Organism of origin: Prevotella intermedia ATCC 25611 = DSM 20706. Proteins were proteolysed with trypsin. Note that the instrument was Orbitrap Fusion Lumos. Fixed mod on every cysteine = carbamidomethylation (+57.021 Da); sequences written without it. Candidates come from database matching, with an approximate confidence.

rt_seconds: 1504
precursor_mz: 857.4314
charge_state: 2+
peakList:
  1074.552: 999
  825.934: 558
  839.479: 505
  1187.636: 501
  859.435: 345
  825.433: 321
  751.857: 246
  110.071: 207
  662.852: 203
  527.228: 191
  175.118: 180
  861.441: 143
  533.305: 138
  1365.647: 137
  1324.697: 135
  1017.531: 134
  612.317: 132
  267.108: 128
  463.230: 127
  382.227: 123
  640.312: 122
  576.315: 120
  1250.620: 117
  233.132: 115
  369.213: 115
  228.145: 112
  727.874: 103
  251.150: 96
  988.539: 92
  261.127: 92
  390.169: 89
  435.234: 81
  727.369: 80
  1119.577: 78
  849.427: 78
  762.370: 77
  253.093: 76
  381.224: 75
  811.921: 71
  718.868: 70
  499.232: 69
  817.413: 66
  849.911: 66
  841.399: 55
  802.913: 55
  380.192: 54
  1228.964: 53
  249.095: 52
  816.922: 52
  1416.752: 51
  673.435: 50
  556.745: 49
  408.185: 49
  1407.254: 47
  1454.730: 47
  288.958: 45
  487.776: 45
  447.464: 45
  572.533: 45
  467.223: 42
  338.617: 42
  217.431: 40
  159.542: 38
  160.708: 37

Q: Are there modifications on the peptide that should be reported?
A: Yes. Modification entry: oxidation on M1.

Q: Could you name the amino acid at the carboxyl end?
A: Arginine (R).

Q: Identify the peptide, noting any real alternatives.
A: M(+15.99)IEHLGGVVNDETKR - 99%

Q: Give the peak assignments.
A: 110.071: imm(H), 175.118: y1+, 233.132: a2+, 251.150: HL internal, 261.127: b2+, 267.108: EH internal, 380.192: IEH internal, 390.169: b3+, 463.230: b4-CH4SO+, 499.232: a4+, 527.228: b4+, 533.305: y4+, 576.315: b5-CH4SO+, 612.317: a5+, 640.312: b5+, 662.852: y12++, 727.369: y13++, 727.874: y13++ M+1, 762.370: y6+, 825.433: p-CH4SO++, 825.934: p-CH4SO++ M+1, 861.441: y7+, 1017.531: y9+, 1074.552: y10+, 1187.636: y11+, 1324.697: y12+

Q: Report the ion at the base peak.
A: m/z 1074.552 is y10+: the last 10 residues (GGVVNDETKR), charge 1+.